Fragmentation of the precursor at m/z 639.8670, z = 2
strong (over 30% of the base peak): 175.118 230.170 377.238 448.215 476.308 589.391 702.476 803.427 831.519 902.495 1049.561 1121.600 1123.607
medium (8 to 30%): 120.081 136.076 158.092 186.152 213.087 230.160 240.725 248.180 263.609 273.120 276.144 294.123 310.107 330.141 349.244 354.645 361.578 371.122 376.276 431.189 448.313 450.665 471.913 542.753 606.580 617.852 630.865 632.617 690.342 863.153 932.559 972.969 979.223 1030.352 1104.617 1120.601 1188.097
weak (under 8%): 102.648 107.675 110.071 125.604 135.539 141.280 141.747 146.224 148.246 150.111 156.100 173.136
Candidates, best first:
- [+229.1629]-FVLLETGDR 99%
Elemental formula: C55[13C]4H96N13[15N]O17
Calculated mass: 1277.7182 Da
Precursor error: +0.9 ppm
Share of listed intensity explained: 62%
Residues the ladder does not order: G7-D8
Peak identities: imm. F = 120.081, y1-NH3 = 158.092, y1 = 175.118, tag ion = 230.170, y2-NH3 = 273.120, y3-NH3 = 330.141, a1 = 349.244, b1 = 377.238, y4-NH3 = 431.189, y4 = 448.215, a2 = 448.313, b2 = 476.308, b3 = 589.391, parent-H2O²⁺ = 630.865, y6 = 690.342, b4 = 702.476, y7 = 803.427, b5 = 831.519, y8 = 902.495, b6 = 932.559, b8 = 1104.617

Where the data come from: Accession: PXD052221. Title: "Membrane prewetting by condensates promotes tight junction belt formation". Species sampled: Canis lupus familiaris. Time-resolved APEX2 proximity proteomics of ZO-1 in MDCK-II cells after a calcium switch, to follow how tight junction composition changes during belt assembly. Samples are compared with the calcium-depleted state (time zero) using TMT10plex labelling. Sample details: strain: MDCK-II. Digestion protease: trypsin. Data were collected on Orbitrap Fusion Lumos.